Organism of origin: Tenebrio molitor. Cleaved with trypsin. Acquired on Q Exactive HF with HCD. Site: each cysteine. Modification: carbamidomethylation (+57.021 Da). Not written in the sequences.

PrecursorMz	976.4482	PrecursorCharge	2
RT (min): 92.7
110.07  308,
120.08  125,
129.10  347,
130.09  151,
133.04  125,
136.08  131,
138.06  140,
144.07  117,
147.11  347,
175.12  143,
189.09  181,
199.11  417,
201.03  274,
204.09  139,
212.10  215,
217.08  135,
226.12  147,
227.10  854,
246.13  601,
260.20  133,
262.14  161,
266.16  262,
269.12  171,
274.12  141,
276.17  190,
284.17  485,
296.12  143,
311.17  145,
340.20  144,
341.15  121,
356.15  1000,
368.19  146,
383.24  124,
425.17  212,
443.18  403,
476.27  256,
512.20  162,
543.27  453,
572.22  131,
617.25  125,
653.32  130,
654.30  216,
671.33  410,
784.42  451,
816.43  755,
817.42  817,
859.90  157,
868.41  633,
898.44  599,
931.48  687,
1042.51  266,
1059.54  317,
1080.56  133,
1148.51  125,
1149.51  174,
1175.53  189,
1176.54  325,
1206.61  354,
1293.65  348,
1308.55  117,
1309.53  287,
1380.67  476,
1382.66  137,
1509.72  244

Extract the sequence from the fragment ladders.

The precursor at m/z 976.4482, charge 2+, has a neutral mass of 1950.882 Da.

Beginning at water plus a proton (19.018), read the y ions from the C-terminus:
y1 147.11: +128.09 = K
y2 284.17: +137.06 = H
y3 383.24: +99.07 = V
y4 543.27: +160.03 = C(+57.02)
y5 671.33: +128.06 = Q
y6 784.42: +113.09 = L/I
y7 931.48: +147.06 = F
y8 1059.54: +128.06 = Q
y9 1206.61: +147.07 = F
y10 1293.65: +87.04 = S
y11 1380.67: +87.02 = S
y12 1509.72: +129.05 = E
What remains between the final y ion and the whole peptide (MH+)? 442.17 = an open gap

b series, N-terminal residue first, counted from a proton (1.007):
b2 217.08: +216.07 = a gap that may be D + T, or E + S (this step gives no order)
b4 443.18: +226.10 = a gap that may be E + P (this step gives no order)
b5 572.22: +129.04 = E

Reading, N- to C-terminus: [gap 216.07][gap 226.10]ESSFQFLQCVHK (unresolved stretches are given as masses). Leu and Ile weigh the same, so both are written L.

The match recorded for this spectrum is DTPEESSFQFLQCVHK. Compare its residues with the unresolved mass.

Gap 216.07 -> DT (216.075)
Gap 226.10 -> PE (226.095)
Its calculated mass is 1950.878 Da, and the precursor gives 1950.882.

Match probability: 0.99
Fragment annotation: 110.07 is H immonium | 120.08 is F immonium | 129.10 is y1-H2O | 130.09 is y1-NH3 | 133.04 is C(cam) immonium | 147.11 is y1 | 189.09 is a2 | 199.11 is int(TP) | 217.08 is b2 | 227.10 is int(PE) | 266.16 is y2-H2O | 284.17 is y2 | 296.12 is b3-H2O | 356.15 is int(PEE) | 383.24 is y3 | 425.17 is b4-H2O | 443.18 is b4 | 543.27 is y4 | 572.22 is b5 | 654.30 is y5-NH3 | 671.33 is y5 | 784.42 is y6 | 859.90 is y14-NH3++ | 868.41 is y14++ | 931.48 is y7 | 1042.51 is y8-NH3 | 1059.54 is y8 | 1206.61 is y9 | 1293.65 is y10 | 1380.67 is y11 | 1509.72 is y12